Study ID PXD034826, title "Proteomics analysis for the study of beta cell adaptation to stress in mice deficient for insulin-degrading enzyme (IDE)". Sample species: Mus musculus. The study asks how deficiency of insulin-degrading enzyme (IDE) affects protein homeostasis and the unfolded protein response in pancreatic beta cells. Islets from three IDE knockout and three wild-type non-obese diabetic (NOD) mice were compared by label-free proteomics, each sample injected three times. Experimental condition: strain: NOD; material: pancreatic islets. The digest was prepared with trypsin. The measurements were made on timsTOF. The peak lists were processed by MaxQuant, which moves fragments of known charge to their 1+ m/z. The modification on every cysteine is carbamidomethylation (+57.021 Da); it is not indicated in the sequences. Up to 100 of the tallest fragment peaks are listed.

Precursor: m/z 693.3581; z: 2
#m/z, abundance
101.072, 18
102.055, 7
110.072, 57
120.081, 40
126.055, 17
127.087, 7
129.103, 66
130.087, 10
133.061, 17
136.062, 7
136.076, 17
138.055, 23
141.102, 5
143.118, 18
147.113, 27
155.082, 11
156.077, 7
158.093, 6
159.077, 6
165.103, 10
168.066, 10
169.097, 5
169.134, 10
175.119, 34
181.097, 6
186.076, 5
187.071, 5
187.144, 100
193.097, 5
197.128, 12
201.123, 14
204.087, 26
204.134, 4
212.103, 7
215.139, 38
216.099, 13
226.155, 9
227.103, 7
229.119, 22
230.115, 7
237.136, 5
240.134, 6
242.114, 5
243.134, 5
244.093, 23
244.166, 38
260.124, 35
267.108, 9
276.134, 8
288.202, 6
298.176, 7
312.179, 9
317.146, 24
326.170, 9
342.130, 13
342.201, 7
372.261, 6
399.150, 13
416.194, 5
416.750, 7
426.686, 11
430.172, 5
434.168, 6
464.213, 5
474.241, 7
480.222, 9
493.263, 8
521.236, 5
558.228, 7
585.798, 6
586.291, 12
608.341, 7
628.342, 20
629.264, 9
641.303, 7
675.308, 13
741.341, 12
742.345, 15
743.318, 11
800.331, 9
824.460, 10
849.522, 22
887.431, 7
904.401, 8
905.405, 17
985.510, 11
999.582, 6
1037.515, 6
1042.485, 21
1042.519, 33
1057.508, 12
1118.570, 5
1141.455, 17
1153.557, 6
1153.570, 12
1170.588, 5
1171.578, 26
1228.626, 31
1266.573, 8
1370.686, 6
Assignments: imm E = 102.055, y1-H2O = 129.103, y1-NH3 = 130.087, y1 = 147.113, a2 = 187.144, b2-H2O = 197.128, b2 = 215.139, y2-H2O = 226.155, y2 = 244.166, b3-H2O = 326.170, y3 = 372.261, y8++ = 493.263, y10++ = 586.291, b7 = 741.341, y8 = 985.510, y10-H2O = 1153.570, y10 = 1171.578
Best match: TLEGPENCLKPK, confident, 99%
Modifications: only the fixed ones | Chemical formula: C59H100N16O20S | Calculated mass: 1384.7021 Da | Precursor mass error: -0.3 ppm | Explained intensity: 29% | Backbone bonds with an ion: 6 of 11 | Species: Mus musculus | Residues whose order the peaks leave open: T1-L2, E3-G4, P5-N7, C8-L9